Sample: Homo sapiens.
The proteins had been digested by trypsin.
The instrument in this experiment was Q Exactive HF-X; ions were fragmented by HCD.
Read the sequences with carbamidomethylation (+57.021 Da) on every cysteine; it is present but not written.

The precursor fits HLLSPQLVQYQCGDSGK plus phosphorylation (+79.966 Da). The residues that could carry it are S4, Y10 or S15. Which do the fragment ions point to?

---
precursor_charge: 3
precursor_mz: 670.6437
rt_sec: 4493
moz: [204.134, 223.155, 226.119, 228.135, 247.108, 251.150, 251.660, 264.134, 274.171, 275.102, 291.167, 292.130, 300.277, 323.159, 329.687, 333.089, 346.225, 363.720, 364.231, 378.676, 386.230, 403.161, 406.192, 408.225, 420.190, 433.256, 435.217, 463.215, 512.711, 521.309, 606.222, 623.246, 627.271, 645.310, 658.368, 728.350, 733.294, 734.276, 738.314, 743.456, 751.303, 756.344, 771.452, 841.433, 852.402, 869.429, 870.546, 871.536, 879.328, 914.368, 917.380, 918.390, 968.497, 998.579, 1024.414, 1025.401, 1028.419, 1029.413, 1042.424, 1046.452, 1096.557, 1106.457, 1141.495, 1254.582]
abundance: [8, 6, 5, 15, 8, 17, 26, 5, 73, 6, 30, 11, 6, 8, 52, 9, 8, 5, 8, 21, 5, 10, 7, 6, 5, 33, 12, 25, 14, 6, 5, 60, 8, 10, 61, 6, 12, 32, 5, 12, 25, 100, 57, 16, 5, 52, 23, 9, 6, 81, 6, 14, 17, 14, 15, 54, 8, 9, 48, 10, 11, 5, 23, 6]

Evidence: b6 at 756.344, b7 at 869.429 and y8 at 914.368. Fits S4. Does not fit Y10. y6 at 623.246, b6 at 756.344 and y8 at 914.368: consistent with S4, not with S15. The modification is located at S4, i.e. HLLS[+79.9663]PQLVQYQCGDSGK.

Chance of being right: 99%
Peak assignments: y2 204.134 | a2 223.155 | internal-PQ 226.119 | internal-VQ 228.135 | b2 251.150 | internal-QY-CO 264.134 | y3 291.167 | internal-QY 292.130 | b6-H3PO4++ 329.687 | internal-CGD 333.089 | b3-H2O 346.225 | b3 364.231 | b6++ 378.676 | b7-H3PO4++ 386.230 | y4 406.192 | internal-QYQ 420.190 | b4-H3PO4 433.256 | b7++ 435.217 | y5 463.215 | y9-H2O++ 512.711 | y6-NH3 606.222 | y6 623.246 | b6-H3PO4 658.368 | a6 728.350 | y7-H2O 733.294 | y7-NH3 734.276 | y7 751.303 | b6 756.344 | b7-H3PO4 771.452 | a7 841.433 | b7-NH3 852.402 | b7 869.429 | y8 914.368 | b8 968.497 | b9-H3PO4 998.579 | y9-H2O 1024.414 | y9-NH3 1025.401 | y9 1042.424 | b9 1096.557 | y10 1141.495 | y11 1254.582